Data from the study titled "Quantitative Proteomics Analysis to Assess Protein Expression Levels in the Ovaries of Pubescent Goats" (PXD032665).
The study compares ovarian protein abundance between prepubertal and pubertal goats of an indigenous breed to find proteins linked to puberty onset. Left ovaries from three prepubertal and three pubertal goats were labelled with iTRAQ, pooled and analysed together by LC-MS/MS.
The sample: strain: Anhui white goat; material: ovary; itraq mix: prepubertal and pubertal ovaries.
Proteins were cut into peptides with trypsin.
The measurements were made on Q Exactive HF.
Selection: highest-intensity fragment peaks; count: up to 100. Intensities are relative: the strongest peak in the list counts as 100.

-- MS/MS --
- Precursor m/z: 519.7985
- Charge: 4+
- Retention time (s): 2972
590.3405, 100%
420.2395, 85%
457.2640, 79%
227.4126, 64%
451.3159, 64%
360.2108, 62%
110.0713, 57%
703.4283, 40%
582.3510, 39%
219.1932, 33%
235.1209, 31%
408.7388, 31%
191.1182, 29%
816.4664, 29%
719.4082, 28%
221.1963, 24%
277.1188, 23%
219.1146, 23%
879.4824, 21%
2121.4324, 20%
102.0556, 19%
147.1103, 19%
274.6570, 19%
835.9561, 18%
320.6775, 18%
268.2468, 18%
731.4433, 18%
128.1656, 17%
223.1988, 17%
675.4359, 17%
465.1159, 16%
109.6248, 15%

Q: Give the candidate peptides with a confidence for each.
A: [iTRAQ8plex]-DLGLAFEIPPHMK[iTRAQ8plex]
Confidence in the match: confident
Other possibilities: n/a

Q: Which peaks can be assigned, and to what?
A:
102.0556,Imm-E
110.0713,Imm-H
277.1188,FE internal
360.2108,y3++
408.7388,y4++
420.2395,b1
451.3159,y1
457.2640,y5++
582.3510,y2
590.3405,b3
675.4359,a4
703.4283,b4
719.4082,y3
816.4664,y4

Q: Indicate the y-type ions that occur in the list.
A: y1, y2, y3, y4 and y5.

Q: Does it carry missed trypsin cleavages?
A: None.